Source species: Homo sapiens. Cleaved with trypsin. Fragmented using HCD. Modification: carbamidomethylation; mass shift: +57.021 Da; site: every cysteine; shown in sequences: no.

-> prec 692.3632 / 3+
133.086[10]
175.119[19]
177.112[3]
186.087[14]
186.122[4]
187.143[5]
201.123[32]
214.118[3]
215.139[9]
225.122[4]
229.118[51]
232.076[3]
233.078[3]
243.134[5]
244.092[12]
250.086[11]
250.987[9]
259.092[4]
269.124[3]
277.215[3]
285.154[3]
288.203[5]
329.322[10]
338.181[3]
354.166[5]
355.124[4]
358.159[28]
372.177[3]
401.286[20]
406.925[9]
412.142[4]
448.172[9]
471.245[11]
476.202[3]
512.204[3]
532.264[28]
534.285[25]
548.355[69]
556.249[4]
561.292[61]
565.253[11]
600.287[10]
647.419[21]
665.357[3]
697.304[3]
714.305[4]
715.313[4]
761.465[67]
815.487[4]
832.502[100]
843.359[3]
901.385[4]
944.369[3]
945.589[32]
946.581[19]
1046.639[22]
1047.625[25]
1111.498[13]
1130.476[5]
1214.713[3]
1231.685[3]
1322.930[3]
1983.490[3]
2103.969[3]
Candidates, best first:
- VEELEDQGQTLANVFILR at M+1 [90%]
Chemical formula: C91H148N24O31
Protein: Ephexin-1 (NGEF, Q8N5V2)
Residues: 550-567
Taxon: Homo sapiens
Neutral mass: 2074.068 Da (M+1 peak)
Stretches of unproven order: V1-E2, Q7-Q9
Peak labels: 175.119 = y1, 186.087 = int QG, 186.122 = int NV-CO, 187.143 = int TL-CO, 201.123 = a2, 214.118 = int NV, 215.139 = int TL, 225.122 = int EL-H2O, 229.118 = b2, 243.134 = int EL, 244.092 = int DQ, 259.092 = int EE, 285.154 = int ANV, 288.203 = y2, 354.166 = int EEL-H2O, 358.159 = b3, 372.177 = int EEL, 401.286 = y3, 471.245 = b4, 548.355 = y4, 600.287 = b5, 647.419 = y5, 697.304 = b6-H2O, 715.313 = b6, 761.465 = y6, 815.487 = y7-NH3, 832.502 = y7, 945.589 = y8, 1046.639 = y9, 1111.498 = b10-H2O